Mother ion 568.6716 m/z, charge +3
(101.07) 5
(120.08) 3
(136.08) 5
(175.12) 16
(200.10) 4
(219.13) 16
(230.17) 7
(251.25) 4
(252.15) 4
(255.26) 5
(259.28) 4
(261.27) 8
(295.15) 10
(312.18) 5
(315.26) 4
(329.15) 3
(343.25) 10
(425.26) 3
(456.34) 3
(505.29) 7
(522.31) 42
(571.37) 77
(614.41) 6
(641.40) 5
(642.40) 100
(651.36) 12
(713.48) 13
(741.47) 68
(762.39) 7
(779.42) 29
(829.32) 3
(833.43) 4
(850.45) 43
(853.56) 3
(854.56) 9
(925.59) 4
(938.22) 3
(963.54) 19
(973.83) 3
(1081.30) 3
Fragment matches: 175.12 -> y(1) +R; 312.18 -> y(2) +H; 425.26 -> y(3) +I; 522.31 -> y(4) +P; 651.36 -> y(5) +E; 779.42 -> y(6) +Q; 850.45 -> y(7) +A; 963.54 -> y(8) +I; 343.25 -> b(1) +(tmt)-I; 456.34 -> b(2) +L; 571.37 -> b(3) +D; 642.40 -> b(4) +A; 741.47 -> b(5) +V; 854.56 -> b(6) +I; 925.59 -> b(7) +A; 295.15 -> y(2)-NH3; 505.29 -> y(4)-NH3; 762.39 -> y(6)-NH3; 833.43 -> y(7)-NH3; 315.26 -> a(1); 614.41 -> a(4); 713.48 -> a(5); 200.10 -> int. AQ; 329.15 -> int. AQE; 101.07 -> Q immonium; 230.17 -> tag ion
Assignment: (tmt)-ILDAVIAQEPIHR, confident
Formula: C74[13C]4H131N20[15N]O21
Precursor mass error: -0.2 ppm
Share of listed intensity explained: 88%
Bond coverage: 12 of 12
Taxon: Mytilus galloprovincialis

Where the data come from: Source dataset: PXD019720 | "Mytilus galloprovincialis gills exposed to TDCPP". The sample analysed here came from Mytilus galloprovincialis. Sample conditions: run type: fraction series; material: gills; mixed conditions: control, solvent control (acetone) and TDCPP 10 µg/L at 7 and 28 days; extract: high pH reversed-phase peptide fraction; fraction: fraction 5. The peptides result from digestion with trypsin. Source instrument: LTQ Orbitrap Elite.